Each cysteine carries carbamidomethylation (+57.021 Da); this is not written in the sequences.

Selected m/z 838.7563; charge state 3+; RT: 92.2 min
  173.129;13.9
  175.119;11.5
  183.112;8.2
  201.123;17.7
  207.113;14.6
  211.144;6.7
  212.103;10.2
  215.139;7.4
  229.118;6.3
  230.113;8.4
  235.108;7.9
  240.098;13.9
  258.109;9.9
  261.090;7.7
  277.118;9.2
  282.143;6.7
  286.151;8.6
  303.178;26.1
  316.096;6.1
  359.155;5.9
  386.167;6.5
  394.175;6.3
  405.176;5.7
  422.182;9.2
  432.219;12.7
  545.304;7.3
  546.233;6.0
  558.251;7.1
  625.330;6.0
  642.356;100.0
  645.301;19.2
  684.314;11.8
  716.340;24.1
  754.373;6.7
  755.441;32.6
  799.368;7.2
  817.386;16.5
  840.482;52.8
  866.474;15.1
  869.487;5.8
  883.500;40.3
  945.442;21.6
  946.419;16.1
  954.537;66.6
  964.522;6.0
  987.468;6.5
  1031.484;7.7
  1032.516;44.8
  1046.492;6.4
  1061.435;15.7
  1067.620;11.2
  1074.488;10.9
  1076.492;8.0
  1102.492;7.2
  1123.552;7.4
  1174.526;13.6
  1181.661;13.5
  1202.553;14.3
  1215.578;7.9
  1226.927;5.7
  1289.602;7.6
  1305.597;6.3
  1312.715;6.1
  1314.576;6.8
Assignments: 175.119 -> y1, 211.144 -> LP internal, 212.103 -> TQ-H2O internal, 230.113 -> TQ internal, 240.098 -> QE-H2O internal, 258.109 -> QE internal, 261.090 -> EM internal, 286.151 -> b2, 303.178 -> y2, 359.155 -> TQE internal, 386.167 -> QEQ internal, 432.219 -> y3, 545.304 -> y4, 546.233 -> b4, 625.330 -> y5-NH3, 642.356 -> y5, 645.301 -> b5, 716.340 -> b6, 755.441 -> y6, 817.386 -> b7, 866.474 -> y7-NH3, 883.500 -> y7, 945.442 -> b8, 954.537 -> y8, 1046.492 -> a9, 1067.620 -> y9, 1074.488 -> b9, 1181.661 -> y10, 1202.553 -> b10, 1312.715 -> y11
Match: EREMVATQEQMNLAQLPLEQR
Confidence: confident
Molecular formula: C104H176N32O36S2
Calculated mass: 2513.2366 Da
Share of listed intensity explained: 59%
Backbone bonds with an ion: 18 of 20
Protein: NADH dehydrogenase [ubiquinone] 1 beta subcomplex subunit 7 (ndufb7, A0A8C4HX41)
Location: 36-56
Measured neutral mass: 2513.247 Da
Order not fixed by the main ion series: E1-R2, E3-M4

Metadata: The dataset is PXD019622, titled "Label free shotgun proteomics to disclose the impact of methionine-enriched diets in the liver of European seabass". The sample material stems from Dicentrarchus labrax. Recorded for this sample: material: liver; time: 85 days of feeding. Protease: trypsin. The measurements were made on Q Exactive.